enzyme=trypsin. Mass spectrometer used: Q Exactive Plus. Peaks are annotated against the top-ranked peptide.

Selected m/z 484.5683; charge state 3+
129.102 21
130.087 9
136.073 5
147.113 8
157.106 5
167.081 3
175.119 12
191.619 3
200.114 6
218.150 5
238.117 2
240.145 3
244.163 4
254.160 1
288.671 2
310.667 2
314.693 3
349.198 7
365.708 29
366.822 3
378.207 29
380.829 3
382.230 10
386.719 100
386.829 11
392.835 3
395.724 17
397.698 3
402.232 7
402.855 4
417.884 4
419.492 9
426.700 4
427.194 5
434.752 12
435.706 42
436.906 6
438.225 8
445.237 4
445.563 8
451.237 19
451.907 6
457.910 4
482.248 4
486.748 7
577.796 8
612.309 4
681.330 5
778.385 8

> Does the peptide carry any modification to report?
Yes (phosphorylation on S3).

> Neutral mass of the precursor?
1450.683 Da, i.e. (m/z − 1.00728) × 3.

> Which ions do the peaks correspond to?
147.11,y1
218.15,y2
681.33,y7
778.39,y8
438.23,y9²⁺
486.75,y10²⁺
157.11,b2²⁺
129.10,y1-H2O
130.09,y1-NH3
382.23,b3-H3PO4
191.62,b3-H3PO4²⁺
240.15,b4-H3PO4²⁺
288.67,b5-H3PO4²⁺
365.71,b7-H3PO4²⁺
451.91,prec-H3PO4³⁺

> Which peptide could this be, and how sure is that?
#1 RRS(ph)PPPGPDGHAK (99%)

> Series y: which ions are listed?
y1, y2, y7, y8, y9 and y10.